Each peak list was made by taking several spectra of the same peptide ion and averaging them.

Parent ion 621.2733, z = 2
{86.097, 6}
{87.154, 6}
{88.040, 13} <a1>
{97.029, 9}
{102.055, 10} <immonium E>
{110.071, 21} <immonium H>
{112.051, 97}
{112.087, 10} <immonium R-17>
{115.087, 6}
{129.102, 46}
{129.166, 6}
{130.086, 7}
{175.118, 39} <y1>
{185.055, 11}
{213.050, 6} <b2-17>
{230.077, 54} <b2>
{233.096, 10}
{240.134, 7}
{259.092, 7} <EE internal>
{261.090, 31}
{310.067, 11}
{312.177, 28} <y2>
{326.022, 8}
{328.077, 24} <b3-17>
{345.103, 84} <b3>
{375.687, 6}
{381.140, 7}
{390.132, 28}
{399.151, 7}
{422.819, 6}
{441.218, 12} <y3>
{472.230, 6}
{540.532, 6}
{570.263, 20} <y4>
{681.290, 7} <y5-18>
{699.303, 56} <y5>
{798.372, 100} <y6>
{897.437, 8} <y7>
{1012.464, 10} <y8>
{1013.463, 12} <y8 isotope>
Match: DNDVVEEEHR
How sure: secure
Modified residues: none | Chemical formula: C49H76N16O22 | Monoisotopic mass: 1240.5320 Da | Intensity explained: 61% | Bond coverage: 8 of 9 | Organism: Mus musculus | Stretches of unproven order: D1-N2

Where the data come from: The origin of the sample is Mus musculus. Fragmentation = HCD.